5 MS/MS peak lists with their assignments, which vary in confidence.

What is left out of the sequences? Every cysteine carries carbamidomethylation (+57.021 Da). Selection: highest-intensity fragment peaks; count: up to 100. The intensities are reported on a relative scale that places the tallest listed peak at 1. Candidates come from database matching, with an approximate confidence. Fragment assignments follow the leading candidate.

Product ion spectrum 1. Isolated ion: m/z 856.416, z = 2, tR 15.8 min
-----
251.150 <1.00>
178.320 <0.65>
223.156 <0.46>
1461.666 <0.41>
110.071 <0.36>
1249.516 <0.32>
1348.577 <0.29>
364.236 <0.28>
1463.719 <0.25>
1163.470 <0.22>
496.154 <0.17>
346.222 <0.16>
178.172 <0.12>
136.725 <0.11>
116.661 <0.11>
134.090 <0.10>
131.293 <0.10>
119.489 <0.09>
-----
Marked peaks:
| m/z | ion |
|---|---|
| 1249.52 | y12 |
| 1348.58 | y13 |
| 1461.67 | y14 |
| 251.15 | b2 |
| 364.24 | b3 |
| 346.22 | b3-H2O |
| 223.16 | a2 |
| 110.07 | imm H |
Top candidate: HLLVSNSGGDGEEIER, 0.60

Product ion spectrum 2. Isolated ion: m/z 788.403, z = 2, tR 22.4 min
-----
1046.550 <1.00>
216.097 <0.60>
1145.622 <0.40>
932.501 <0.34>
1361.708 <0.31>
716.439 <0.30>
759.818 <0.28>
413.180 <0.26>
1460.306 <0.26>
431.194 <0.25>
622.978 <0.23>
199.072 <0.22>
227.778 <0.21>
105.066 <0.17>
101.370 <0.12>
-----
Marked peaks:
| m/z | ion |
|---|---|
| 716.44 | y6 |
| 932.50 | y8 |
| 1046.55 | y9 |
| 1145.62 | y10 |
| 216.10 | b2 |
| 431.19 | b4 |
| 199.07 | b2-NH3 |
| 413.18 | b4-H2O |
Top candidate: SQNTVNTDLDILSR, 0.90
PTMs: none
Calculated monoisotopic mass: 1574.7900 Da
Matched intensity: 68%

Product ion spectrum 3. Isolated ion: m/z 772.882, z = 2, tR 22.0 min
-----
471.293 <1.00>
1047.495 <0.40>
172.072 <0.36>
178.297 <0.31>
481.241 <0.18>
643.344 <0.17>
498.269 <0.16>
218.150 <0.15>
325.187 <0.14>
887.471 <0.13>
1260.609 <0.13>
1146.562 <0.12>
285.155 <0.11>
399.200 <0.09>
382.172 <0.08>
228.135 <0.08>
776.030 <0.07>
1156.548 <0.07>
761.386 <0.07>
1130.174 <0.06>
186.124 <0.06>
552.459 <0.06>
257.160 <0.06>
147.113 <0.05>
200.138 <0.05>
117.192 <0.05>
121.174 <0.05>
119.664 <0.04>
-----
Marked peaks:
| m/z | ion |
|---|---|
| 147.11 | y1 |
| 218.15 | y2 |
| 471.29 | y5 |
| 643.34 | y7 |
| 887.47 | y9 |
| 1047.50 | y10 |
| 1146.56 | y11 |
| 1260.61 | y12 |
| 172.07 | b2 |
| 285.16 | b3 |
| 399.20 | b4 |
| 498.27 | b5 |
| 200.14 | y2-H2O |
| 382.17 | b4-NH3 |
| 481.24 | b5-NH3 |
| 257.16 | a3 |
| 228.14 | internal NI |
| 325.19 | internal PGVA |
Top candidate: GNINVCLMGDPGVAK, 0.99
PTMs: only the fixed ones
Calculated monoisotopic mass: 1543.7487 Da
Matched intensity: 81%

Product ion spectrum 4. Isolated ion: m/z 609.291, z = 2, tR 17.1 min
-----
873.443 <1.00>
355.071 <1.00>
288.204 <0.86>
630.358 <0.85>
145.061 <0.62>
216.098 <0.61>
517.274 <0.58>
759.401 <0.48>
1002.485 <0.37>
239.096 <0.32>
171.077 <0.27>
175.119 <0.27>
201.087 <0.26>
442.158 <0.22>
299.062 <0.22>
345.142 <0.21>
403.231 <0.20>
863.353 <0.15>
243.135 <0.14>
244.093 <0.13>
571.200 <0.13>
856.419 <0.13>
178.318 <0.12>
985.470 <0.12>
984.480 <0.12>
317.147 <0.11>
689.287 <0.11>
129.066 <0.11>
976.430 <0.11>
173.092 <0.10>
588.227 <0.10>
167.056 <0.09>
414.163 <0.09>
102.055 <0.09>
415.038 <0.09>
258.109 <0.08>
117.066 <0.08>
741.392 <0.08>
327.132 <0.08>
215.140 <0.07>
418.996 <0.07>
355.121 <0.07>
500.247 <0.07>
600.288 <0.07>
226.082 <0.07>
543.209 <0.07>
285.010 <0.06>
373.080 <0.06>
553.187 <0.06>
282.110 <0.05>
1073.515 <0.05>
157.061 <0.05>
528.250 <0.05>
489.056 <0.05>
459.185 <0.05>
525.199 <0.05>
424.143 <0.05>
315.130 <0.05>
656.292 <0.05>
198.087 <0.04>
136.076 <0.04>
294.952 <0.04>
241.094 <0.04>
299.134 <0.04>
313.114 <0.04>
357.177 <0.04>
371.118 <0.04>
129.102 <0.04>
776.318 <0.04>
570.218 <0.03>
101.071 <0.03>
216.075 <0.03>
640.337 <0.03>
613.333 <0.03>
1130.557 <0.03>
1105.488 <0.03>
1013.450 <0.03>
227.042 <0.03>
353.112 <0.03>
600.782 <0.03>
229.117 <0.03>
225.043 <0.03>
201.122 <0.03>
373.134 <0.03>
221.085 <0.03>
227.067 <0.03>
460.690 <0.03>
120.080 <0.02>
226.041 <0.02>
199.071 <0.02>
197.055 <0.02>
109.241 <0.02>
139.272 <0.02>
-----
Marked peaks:
| m/z | ion |
|---|---|
| 175.12 | y1 |
| 288.20 | y2 |
| 403.23 | y3 |
| 517.27 | y4 |
| 630.36 | y5 |
| 759.40 | y6 |
| 873.44 | y7 |
| 1002.49 | y8 |
| 1073.52 | y9 |
| 145.06 | b2 |
| 216.10 | b3 |
| 345.14 | b4 |
| 459.19 | b5 |
| 588.23 | b6 |
| 500.25 | y4-NH3 |
| 613.33 | y5-NH3 |
| 741.39 | y6-H2O |
| 856.42 | y7-NH3 |
| 984.48 | y8-H2O |
| 198.09 | b3-H2O |
| 327.13 | b4-H2O |
| 442.16 | b5-NH3 |
| 570.22 | b6-H2O |
| 571.20 | b6-NH3 |
| 117.07 | a2 |
| 317.15 | a4 |
| 600.29 | parent-H2O^2 |
| 600.78 | parent-NH3^2 |
| 101.07 | internal GA-CO |
| 129.07 | internal GA |
| 173.09 | internal AE-CO |
| 201.09 | internal AE |
| 201.12 | internal DL-CO |
| 226.08 | internal EN-H2O |
| 229.12 | internal DL |
| 244.09 | internal EN |
| 258.11 | internal GAE |
| 315.13 | internal AEN |
| 357.18 | internal NEL |
| 373.13 | internal ENE |
| 102.06 | imm E |
Top candidate: SGAENELNDLR, 0.99
PTMs: none
Calculated monoisotopic mass: 1216.5684 Da
Matched intensity: 66%
Probably co-isolated: IEISSPCCPR/2 at m/z 609.78, with b2 243.14, y5 689.29, y6 776.32, y7 863.35, y8 976.43

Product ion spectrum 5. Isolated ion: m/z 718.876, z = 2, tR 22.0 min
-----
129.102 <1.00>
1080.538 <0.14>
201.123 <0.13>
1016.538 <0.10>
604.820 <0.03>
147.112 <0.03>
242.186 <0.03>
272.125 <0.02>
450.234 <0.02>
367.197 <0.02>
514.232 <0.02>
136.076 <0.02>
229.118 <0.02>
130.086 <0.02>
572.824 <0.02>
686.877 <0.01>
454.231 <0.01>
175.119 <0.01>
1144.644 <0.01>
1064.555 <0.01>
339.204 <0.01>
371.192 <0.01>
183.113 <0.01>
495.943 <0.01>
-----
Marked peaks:
| m/z | ion |
|---|---|
| 147.11 | y1 |
| 367.20 | y3 |
| 514.23 | y4 |
| 1080.54 | y9 |
| 604.82 | y10^2 |
| 229.12 | b2 |
| 129.10 | y1-H2O |
| 130.09 | y1-NH3 |
| 450.23 | y4-CH4SO |
| 1016.54 | y9-CH4SO |
| 572.82 | y10-CH4SO^2 |
| 339.20 | b3-H2O |
| 201.12 | a2 |
| 686.88 | parent-CH4SO^2 |
| 454.23 | internal PENL |
| 136.08 | imm Y |
Top candidate: DIKPENLLM(ox)GYK, 0.90
PTMs: oxidation on M9
Calculated monoisotopic mass: 1435.7381 Da
Matched intensity: 93%

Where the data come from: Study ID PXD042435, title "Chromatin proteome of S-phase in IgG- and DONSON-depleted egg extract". Organism(s): Xenopus laevis. Replicating chromatin from Xenopus laevis egg extract was isolated in mid S-phase to test the role of DONSON in DNA replication. Extract was immunodepleted with control IgG or DONSON antibodies, and the chromatin proteome was analysed by mass spectrometry after gel fractionation. The digesting enzyme was trypsin. MS instrument: Orbitrap Fusion Lumos.